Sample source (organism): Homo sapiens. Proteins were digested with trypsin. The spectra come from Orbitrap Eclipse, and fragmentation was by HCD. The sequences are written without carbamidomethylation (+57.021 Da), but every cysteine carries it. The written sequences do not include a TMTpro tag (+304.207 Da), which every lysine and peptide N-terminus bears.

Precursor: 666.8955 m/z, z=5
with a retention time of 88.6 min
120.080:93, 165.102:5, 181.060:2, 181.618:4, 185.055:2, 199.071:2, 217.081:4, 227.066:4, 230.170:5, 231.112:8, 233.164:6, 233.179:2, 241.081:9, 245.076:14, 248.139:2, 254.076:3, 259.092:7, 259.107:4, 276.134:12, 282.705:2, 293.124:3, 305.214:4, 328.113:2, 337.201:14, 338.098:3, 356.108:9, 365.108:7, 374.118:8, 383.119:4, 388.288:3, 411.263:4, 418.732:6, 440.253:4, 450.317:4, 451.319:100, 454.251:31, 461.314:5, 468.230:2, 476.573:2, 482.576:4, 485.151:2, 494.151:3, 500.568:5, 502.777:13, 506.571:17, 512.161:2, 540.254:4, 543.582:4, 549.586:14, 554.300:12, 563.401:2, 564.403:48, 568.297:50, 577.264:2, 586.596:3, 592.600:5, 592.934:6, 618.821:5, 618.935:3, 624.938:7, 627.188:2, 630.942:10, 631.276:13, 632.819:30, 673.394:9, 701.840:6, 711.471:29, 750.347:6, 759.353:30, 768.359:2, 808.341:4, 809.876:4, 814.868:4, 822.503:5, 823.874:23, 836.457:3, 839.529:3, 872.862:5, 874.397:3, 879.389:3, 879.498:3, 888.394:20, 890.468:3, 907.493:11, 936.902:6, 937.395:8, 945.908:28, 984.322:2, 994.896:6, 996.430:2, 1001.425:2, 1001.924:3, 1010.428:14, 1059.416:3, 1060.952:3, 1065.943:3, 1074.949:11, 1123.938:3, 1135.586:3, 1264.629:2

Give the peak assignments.
* 120.080 = Imm-F
* 217.081 = int(DE-CO)
* 227.066 = int(DE-H2O)
* 241.081 = int(EE-H2O)
* 245.076 = int(DE)
* 248.139 = int(FQ-CO)
* 259.092 = int(EE)
* 276.134 = int(FQ)
* 282.705 = y2^2+
* 305.214 = cleaved tag
* 337.201 = b3^2+
* 356.108 = int(DEE-H2O)
* 374.118 = int(DEE)
* 418.732 = b4^2+
* 451.319 = y1
* 454.251 = b5^2+
* 461.314 = b1
* 502.777 = b6^2+
* 564.403 = y2
* 568.297 = b7^2+
* 632.819 = b8^2+
* 673.394 = b3
* 711.471 = y3
* 808.341 = b11-H3PO4^2+
* 822.503 = y4-NH3
* 836.457 = b4
* 839.529 = y4
* 872.862 = b12-H3PO4^2+
* 879.498 = a5
* 890.468 = b5-NH3
* 907.493 = b5
* 994.896 = b14-H3PO4^2+
* 1059.416 = b15-H3PO4^2+
* 1123.938 = b16-H3PO4^2+
* 1135.586 = b7
* 1264.629 = b8

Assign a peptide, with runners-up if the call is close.
* RPDYAPMES(ph)S(ph)DEEDEEFQFIK, 0.99

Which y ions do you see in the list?
y1, y2, y3 and y4.

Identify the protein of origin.
Microfibrillar-associated protein 1 (MFAP1, P55081), residues 44 to 64.